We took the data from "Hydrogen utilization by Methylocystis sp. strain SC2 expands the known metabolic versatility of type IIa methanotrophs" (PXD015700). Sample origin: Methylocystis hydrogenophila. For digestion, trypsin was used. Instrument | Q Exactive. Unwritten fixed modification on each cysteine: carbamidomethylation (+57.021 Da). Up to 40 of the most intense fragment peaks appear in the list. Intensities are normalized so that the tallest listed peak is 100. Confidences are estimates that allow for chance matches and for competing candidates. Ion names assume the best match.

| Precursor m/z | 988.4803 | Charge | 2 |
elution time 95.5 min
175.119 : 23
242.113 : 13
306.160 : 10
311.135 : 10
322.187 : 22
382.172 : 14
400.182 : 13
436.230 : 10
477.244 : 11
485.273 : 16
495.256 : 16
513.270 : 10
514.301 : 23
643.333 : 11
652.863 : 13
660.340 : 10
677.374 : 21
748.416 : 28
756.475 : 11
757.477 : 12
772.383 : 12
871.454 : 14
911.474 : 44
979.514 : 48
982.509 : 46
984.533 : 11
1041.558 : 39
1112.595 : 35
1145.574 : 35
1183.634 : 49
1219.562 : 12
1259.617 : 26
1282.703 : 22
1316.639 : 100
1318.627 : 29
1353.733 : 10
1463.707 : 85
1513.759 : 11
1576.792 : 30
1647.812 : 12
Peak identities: y1 = 175.119, y4 = 514.301, y5 = 643.333, y6 = 772.383, y7 = 871.454, y8 = 984.533, y9 = 1041.558, y10 = 1112.595, y11 = 1183.634, y12 = 1282.703, y13 = 1353.733, y13^2 = 677.374, y14 = 1513.759, a2 = 306.160
ID: WFECAVAAGLVEEPELR - secure
Modifications: only the fixed ones; Chemical formula: C89H134N22O27S; Monoisotopic mass: 1974.9509 Da; Matched intensity: 30%; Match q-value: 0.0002; Observed mass: 1974.946 Da